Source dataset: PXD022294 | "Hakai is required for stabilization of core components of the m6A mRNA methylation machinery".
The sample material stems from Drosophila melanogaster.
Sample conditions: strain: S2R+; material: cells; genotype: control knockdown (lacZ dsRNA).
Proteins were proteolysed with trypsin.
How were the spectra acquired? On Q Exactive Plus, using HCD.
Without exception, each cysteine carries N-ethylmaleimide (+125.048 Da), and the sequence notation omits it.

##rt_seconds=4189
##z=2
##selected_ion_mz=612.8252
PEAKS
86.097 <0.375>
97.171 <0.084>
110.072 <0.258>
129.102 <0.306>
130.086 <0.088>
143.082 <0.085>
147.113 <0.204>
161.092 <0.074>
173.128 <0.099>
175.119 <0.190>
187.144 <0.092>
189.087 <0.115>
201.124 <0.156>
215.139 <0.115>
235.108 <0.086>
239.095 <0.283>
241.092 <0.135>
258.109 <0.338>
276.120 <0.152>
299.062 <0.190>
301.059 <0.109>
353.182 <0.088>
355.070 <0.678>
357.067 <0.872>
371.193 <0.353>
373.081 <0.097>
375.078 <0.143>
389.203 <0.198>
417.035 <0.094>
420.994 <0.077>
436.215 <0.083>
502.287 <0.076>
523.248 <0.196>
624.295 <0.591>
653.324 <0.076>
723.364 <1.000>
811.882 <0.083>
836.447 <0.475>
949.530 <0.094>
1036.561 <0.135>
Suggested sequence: STSLIVTSSSSR
Conf.: 99%
Lower-ranked matches: none in contention
Elemental formula: C49H89N15O21
Monoisotopic mass: 1223.6357 Da
Precursor mass error: +0.1 ppm
Bonds covered: 8 of 11
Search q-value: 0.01
Specificity: one end was not made by the enzyme
Stretches of unproven order: S1-T2
Peak identities: 86.10 (L/I immonium), 161.09 (a2), 173.13 (SL-CO internal), 175.12 (y1), 189.09 (b2), 201.12 (SL internal), 258.11 (b3-H2O), 276.12 (b3), 353.18 (y7-H2O 2+), 371.19 (b4-H2O), 389.20 (b4), 436.22 (y4), 502.29 (b5), 523.25 (y5), 624.30 (y6), 723.36 (y7), 836.45 (y8), 949.53 (y9), 1036.56 (y10)